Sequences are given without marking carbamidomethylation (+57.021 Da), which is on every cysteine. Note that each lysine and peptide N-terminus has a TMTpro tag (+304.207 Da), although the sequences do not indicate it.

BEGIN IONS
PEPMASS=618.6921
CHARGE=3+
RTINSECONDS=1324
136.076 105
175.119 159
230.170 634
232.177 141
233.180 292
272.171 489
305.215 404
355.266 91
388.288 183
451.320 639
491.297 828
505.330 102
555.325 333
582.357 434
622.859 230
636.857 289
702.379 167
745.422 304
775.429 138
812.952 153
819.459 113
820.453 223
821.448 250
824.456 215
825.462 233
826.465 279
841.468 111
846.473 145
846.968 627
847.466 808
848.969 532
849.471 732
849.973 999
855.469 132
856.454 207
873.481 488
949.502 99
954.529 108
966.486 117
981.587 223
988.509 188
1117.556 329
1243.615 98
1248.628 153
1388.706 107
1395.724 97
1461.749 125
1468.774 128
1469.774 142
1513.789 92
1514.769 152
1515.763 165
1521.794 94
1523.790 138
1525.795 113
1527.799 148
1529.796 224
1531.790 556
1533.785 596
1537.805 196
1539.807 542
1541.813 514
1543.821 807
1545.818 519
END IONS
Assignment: KEDQYMK
Certainty: firm, 99%
Modified residues: only the fixed ones
Precursor error: +0.3 ppm
Intensity explained: 27%
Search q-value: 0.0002
Marked peaks:
136.076: immonium Y
305.215: cleaved tag
451.320: y1
491.297: b3 2+
555.325: b4 2+
582.357: y2
636.857: b5 2+
702.379: b6 2+
745.422: y3
855.469: y4-H2O
856.454: y4-NH3
873.481: y4
981.587: b3
988.509: y5
1117.556: y6

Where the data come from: The sample originates from Homo sapiens. Recorded for this sample: material: cells. Protease: trypsin. Peptides were fragmented with HCD.